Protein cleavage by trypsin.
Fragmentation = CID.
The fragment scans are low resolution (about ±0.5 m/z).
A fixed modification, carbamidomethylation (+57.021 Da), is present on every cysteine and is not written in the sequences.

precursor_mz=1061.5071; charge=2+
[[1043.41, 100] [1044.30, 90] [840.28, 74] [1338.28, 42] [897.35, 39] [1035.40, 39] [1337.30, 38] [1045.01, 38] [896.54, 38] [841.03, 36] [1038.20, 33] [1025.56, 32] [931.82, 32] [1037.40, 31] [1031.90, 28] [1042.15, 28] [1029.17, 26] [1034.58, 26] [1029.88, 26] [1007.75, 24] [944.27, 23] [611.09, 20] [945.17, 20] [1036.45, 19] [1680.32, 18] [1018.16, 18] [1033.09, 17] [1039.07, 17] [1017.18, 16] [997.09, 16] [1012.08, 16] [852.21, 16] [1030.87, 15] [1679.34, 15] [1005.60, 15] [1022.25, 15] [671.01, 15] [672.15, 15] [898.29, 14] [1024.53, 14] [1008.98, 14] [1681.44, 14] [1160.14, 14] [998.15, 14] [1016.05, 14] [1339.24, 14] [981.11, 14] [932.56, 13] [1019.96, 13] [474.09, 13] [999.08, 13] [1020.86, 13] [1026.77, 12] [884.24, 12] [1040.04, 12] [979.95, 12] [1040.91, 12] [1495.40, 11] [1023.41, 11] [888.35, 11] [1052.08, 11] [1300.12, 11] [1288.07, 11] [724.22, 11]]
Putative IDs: {"[+42.0106]-ATDLPMNPQMEQIHGEIR": "99%"}
Mods: acetylation on the N-terminus; Molecular formula: C89H144N26O30S2; Mass error: +0.6 ppm; Cleavages seen: 5 of 17; Precursor neutral mass: 2121.000 Da; Stretches of unproven order: A1-D3, P5-Q12, G15-R18
Interpreted peaks:
y4	474.09
y5	611.09
y6	724.22
y14^2	840.28
y15^2	897.35